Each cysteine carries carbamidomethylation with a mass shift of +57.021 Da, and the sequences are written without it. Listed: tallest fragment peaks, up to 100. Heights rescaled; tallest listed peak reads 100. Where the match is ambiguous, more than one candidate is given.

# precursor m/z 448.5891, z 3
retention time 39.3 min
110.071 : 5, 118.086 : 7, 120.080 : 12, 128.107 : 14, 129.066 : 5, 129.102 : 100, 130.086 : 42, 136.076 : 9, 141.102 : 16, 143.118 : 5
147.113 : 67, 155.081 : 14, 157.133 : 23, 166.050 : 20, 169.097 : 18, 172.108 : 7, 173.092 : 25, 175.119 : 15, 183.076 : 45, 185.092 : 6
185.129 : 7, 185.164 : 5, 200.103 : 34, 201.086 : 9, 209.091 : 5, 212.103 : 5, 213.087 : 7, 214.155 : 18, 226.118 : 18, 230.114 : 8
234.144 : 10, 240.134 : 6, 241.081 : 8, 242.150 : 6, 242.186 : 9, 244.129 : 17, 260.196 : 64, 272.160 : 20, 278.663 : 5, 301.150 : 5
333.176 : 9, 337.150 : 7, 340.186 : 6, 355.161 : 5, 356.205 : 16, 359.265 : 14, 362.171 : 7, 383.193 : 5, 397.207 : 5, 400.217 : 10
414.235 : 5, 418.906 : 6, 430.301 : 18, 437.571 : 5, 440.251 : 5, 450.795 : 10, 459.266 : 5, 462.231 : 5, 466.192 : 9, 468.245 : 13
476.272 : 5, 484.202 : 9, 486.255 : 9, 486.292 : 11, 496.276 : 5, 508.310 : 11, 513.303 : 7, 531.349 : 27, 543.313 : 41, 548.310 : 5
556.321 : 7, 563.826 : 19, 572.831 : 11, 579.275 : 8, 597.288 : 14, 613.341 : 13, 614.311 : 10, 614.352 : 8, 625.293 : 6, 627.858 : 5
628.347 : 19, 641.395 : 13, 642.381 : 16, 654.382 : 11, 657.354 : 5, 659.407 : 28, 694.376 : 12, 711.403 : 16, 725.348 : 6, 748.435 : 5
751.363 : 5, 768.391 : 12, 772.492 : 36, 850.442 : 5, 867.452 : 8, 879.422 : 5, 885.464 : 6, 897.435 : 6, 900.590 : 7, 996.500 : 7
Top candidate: AQEDKLQTAVLK - 99%
Formula: C58H102N16O20 | Calculated monoisotopic mass: 1342.7456 Da | Species: Homo sapiens | Order not shown by the fragments: A1-Q2
Fragment assignments: y1-H2O at 129.102, y1-NH3 at 130.086, y1 at 147.113, a2 at 172.108, b2-NH3 at 183.076, b2 at 200.103, y2-H2O at 242.186, y2 at 260.196, internal-TAV at 272.160, a3 at 301.150, y3 at 359.265, internal-QTAV at 400.217, internal-LQTA at 414.235, y4 at 430.301, y8++ at 450.795, internal-EDKL at 486.255, y9++ at 508.310, y5 at 531.349, y10-H2O++ at 563.826, y10++ at 572.831, y11-H2O++ at 627.858, y11-NH3++ at 628.347, y6-H2O at 641.395, y6-NH3 at 642.381, y6 at 659.407, y7 at 772.492, b8-NH3 at 897.435, y8 at 900.590

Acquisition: This sample is of Homo sapiens origin. The sample: clinical group: histologically normal; time: adult; material: urinary bladder; extract: SDS-PAGE gel protein fractionation; method: gel fractionation, LTQ Orbitrap Elite; fraction: 13. Proteins were subjected to digestion with trypsin. Peptides were fragmented with HCD.